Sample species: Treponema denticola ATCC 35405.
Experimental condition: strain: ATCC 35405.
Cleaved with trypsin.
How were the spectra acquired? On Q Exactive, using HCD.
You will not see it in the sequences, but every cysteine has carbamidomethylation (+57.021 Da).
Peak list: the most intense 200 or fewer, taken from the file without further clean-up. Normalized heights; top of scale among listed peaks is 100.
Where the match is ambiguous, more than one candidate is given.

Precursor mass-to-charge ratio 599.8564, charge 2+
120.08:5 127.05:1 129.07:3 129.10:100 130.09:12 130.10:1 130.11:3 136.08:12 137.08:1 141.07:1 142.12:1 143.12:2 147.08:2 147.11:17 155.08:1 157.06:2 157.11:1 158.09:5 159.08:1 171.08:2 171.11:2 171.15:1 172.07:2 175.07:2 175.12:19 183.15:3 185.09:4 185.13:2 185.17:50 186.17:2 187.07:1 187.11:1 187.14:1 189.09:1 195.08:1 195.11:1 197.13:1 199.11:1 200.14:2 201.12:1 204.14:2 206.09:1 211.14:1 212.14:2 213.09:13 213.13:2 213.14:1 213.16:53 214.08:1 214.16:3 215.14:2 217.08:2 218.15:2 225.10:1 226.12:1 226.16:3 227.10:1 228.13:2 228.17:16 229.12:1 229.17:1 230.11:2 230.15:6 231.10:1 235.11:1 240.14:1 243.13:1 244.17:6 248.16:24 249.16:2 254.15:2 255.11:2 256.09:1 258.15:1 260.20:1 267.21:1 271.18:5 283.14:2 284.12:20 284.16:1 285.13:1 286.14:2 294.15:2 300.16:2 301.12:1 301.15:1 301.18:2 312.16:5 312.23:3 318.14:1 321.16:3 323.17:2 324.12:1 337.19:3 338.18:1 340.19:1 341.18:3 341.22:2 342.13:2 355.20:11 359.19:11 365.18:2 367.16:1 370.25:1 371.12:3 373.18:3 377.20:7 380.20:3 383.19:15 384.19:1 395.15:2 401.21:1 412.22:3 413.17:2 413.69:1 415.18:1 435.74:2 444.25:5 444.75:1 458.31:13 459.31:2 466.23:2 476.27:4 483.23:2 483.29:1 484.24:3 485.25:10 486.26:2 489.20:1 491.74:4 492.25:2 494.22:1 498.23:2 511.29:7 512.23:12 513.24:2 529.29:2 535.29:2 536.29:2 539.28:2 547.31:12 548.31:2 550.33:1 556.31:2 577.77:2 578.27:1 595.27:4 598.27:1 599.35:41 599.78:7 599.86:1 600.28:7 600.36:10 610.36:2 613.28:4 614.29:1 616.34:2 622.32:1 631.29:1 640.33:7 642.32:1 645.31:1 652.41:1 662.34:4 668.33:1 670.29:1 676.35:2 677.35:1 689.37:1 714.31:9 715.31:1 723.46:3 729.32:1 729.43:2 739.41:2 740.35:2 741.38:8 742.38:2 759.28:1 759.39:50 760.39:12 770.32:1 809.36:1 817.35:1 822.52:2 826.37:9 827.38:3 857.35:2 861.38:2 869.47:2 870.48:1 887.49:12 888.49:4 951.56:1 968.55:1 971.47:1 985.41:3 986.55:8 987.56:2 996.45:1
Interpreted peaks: {"147.11": "y1", "248.16": "y2", "377.20": "y3", "476.27": "y4", "547.31": "y5", "662.34": "y6", "759.39": "y7", "380.20": "y7^2", "887.49": "y8", "444.25": "y8^2", "986.55": "y9", "550.33": "y10^2", "213.16": "b2", "312.23": "b3", "652.41": "b6", "951.56": "b9", "129.10": "y1-H2O", "130.09": "y1-NH3", "230.15": "y2-H2O", "359.19": "y3-H2O", "645.31": "y6-NH3", "741.38": "y7-H2O", "869.47": "y8-H2O", "435.74": "y8-NH3^2", "968.55": "y9-H2O", "185.17": "a2", "599.86": "parent^2", "143.12": "int. AV-CO", "159.08": "int. DA-CO", "171.11": "int. AV", "185.09": "int. PD-CO", "187.07": "int. DA", "201.12": "int. VE-CO", "213.09": "int. PD", "226.16": "int. KP", "228.17": "int. VK", "229.12": "int. VE", "231.10": "int. ET", "284.12": "int. PDA", "286.14": "int. DAV", "300.16": "int. AVE", "341.18": "int. KPD", "383.19": "int. PDAV", "412.22": "int. KPDA", "415.18": "int. DAVE", "512.23": "int. PDAVE", "613.28": "int. PDAVET", "130.11": "y1-H2O M+1", "186.17": "a2 M+1", "214.16": "b2 M+1", "229.17": "int. VK M+1", "249.16": "y2 M+1", "285.13": "int. PDA M+1", "384.19": "int. PDAV M+1", "444.75": "y8^2 M+1", "513.24": "int. PDAVE M+1", "548.31": "y5 M+1", "614.29": "int. PDAVET M+1", "742.38": "y7-H2O M+1", "760.39": "y7 M+1", "870.48": "y8-H2O M+1", "888.49": "y8 M+1", "987.56": "y9 M+1"}
Candidates, best first: {"VLVKPDAVETK": 0.99}
Mods: none
Precursor error: +1.1 ppm
Explained intensity: 59%
Bonds covered: 10 of 10
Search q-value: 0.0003
From protein: Co-chaperonin GroES (groES, Q73P65)
Residues: 10-20
Organism: Treponema denticola
Residues whose order the peaks leave open: none